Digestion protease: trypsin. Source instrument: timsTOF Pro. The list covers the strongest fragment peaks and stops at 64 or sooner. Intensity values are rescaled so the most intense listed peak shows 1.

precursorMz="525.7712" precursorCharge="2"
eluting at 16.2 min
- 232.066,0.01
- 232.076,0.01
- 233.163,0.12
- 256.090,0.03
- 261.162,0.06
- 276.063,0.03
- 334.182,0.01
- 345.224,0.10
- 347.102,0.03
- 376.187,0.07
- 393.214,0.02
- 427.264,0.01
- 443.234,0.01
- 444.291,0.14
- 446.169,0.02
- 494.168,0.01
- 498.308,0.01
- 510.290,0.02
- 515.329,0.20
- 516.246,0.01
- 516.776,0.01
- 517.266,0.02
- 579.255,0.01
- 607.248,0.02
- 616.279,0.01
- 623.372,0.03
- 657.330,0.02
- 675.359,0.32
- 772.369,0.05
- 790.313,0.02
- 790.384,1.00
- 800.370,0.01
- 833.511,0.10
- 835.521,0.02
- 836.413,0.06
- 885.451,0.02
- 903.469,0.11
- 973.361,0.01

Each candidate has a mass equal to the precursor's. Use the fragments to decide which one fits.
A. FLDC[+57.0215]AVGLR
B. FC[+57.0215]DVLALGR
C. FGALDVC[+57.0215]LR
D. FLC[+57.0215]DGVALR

Answer: A

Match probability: 99%
Peak annotations:
* 790.384 = y7
* 675.359 = y6
* 515.329 = y5
* 444.291 = y4
* 233.163 = a2
* 903.469 = y8
* 345.224 = y3
* 376.187 = b3
* 261.162 = b2
* 772.369 = y7-18
* 347.102 = int. DC[+57.0215]A
* 276.063 = int. DC[+57.0215]
* 885.451 = y8-18
* 607.248 = b5
* 446.169 = int. DC[+57.0215]AV
* 517.266 = precursor-17^2
* 579.255 = a5
* 498.308 = y5-17
* 427.264 = y4-17
* 443.234 = y8-18^2
* 232.076 = int. C[+57.0215]A